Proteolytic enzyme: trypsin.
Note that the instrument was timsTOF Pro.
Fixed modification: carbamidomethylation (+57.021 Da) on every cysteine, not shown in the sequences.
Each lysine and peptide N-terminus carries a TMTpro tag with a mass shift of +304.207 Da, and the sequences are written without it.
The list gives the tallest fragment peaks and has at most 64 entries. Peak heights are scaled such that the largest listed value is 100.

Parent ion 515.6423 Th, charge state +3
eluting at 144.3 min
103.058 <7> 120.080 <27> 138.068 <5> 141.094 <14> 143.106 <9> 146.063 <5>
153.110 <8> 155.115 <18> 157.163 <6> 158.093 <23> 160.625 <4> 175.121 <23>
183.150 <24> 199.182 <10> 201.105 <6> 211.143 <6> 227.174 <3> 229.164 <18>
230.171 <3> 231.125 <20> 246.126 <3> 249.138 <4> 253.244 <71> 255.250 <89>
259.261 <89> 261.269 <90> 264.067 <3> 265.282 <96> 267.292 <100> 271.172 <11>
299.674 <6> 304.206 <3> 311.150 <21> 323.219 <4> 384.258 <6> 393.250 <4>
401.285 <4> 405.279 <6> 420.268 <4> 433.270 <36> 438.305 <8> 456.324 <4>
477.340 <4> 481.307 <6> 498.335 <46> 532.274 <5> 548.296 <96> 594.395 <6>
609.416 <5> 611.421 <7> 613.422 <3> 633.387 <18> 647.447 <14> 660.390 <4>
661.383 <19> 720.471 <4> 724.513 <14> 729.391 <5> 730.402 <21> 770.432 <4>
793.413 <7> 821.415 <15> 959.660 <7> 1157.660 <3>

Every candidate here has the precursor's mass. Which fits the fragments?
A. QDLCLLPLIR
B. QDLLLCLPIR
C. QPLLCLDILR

Answer: A
Matched b and y ions by option: 9 for A, 5 for B and 3 for C.

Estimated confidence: confident, 99%
Matched peaks: 158.093: y1-NH3, 175.121: y1, 271.172: y2-NH3, 384.258: y3-NH3, 401.285: y3, 405.279: a1, 433.270: b1, 481.307: y4-NH3, 498.335: y4, 548.296: b2, 594.395: y5-NH3, 611.421: y5, 633.387: a3, 661.383: b3, 724.513: y6, 793.413: a4, 821.415: b4